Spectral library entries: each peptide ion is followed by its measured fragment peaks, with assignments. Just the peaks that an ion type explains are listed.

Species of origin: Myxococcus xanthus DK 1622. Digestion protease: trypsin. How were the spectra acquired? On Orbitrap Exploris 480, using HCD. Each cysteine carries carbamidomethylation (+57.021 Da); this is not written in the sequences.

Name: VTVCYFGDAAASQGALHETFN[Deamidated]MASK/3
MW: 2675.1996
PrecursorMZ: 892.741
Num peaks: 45
260.107 35 internal-VC
282.182 52 b3-H2O
296.107 24 internal-CY-CO
300.194 6 b3
305.182 19 y3
324.102 20 internal-CY
361.156 13 internal-TVC
423.170 18 internal-VCY
432.227 8 a4
436.224 45 y4
460.224 16 b4
471.171 13 internal-CYF
524.216 8 internal-TVCY
533.238 7 y9^2+
551.250 27 y5
570.242 7 internal-VCYF
605.279 8 b5-H2O
653.813 7 y12^2+
698.318 8 y6
761.354 15 y14^2+
793.017 8 y22^3+
796.875 16 y15^2+
799.362 16 y7
826.041 6 y23^3+
832.390 24 y16^2+
867.910 28 y17^2+
925.427 19 y18^2+
928.411 16 y8
953.935 100 y19^2+
1018.466 7 y20-H2O^2+
1027.472 100 y20^2+
1065.468 19 y9
1099.989 5 y21-H2O^2+
1100.497 11 y21-NH3^2+
1109.008 86 y21^2+
1178.566 11 y10
1180.017 6 y22-H2O^2+
1180.512 14 y22-NH3^2+
1189.018 60 y22^2+
1238.547 24 y23^2+
1289.591 9 y12-NH3
1306.615 21 y12
1503.687 7 y14-H2O
1521.705 18 y14
1592.738 12 y15
Confidence: 0.99

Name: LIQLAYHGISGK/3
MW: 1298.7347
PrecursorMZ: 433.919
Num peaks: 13
291.166 26 y3
299.669 20 y6^2+
381.201 22 y7^2+
404.249 14 y4
416.722 19 y8^2+
461.271 36 y5
473.264 17 y9^2+
528.284 56 y10-H2O^2+
528.780 100 y10-NH3^2+
598.328 28 y6
761.391 15 y7
832.427 45 y8
945.514 18 y9
Confidence: 0.99

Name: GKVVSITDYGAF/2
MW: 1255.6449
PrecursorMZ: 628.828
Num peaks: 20
267.181 28 b3-H2O
285.191 34 b3
292.129 25 internal-YGA
294.144 14 y3
336.116 18 internal-DYG
356.263 21 a4
384.260 67 b4
407.154 15 internal-DYGA
437.166 18 internal-TDYG
457.208 18 y4
471.291 16 b5
584.375 42 b6
620.309 17 precursor-NH3^2+
685.424 16 b7
800.453 74 b8
945.508 15 b9-H2O
963.512 24 b9
1002.534 22 b10-H2O
1020.535 100 b10
1091.574 95 b11
Confidence: 0.99

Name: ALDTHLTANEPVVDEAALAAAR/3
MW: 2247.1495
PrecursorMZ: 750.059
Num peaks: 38
296.197 6 internal-PVV
300.168 9 y3-NH3
316.113 7 internal-DEA
317.193 21 y3
344.147 6 internal-VDE
388.230 39 y4
411.224 17 internal-PVVD
469.239 6 b9^2+
501.314 40 y5
525.253 8 b10-NH3^2+
533.761 19 b10^2+
538.262 7 b5
540.267 6 internal-PVVDE
572.352 58 y6
573.778 12 b11-NH3^2+
582.289 41 b11^2+
591.827 30 y12^2+
631.825 12 b12^2+
643.389 47 y7
651.350 21 b6
681.356 6 b13^2+
752.392 15 b7
772.432 36 y8
803.395 7 b15^2+
805.419 6 b8-H2O
823.430 13 b8
869.442 6 y9-H2O
887.458 100 y9
937.473 26 b9
986.527 84 y10
1038.518 5 a10
1048.507 7 b10-H2O
1049.489 9 b10-NH3
1066.516 94 b10
1085.598 14 y11
1182.644 22 y12
1262.633 27 b12
1361.701 7 b13
Confidence: 0.99

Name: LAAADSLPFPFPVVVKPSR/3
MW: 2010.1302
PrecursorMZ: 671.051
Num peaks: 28
256.166 28 b3
258.109 11 internal-AAD
329.145 9 internal-AAAD
342.182 7 y3-NH3
359.203 11 y3
413.203 5 internal-DSLP
441.284 45 y8^2+
487.300 8 y4
489.251 11 internal-PFPF
511.252 10 b6-H2O
514.818 5 y9^2+
529.262 9 b6
563.343 86 y10^2+
586.373 12 y5
628.362 5 y11-NH3^2+
636.882 15 y11^2+
642.342 10 b7
685.405 100 y12^2+
741.949 11 y13^2+
785.475 12 y14^2+
842.974 9 y15^2+
843.470 12 y15^2+ isotope
878.503 7 y16^2+
881.554 57 y8
886.479 8 b9
1028.627 8 y9
1125.679 52 y10
1369.818 25 y12
Confidence: 0.99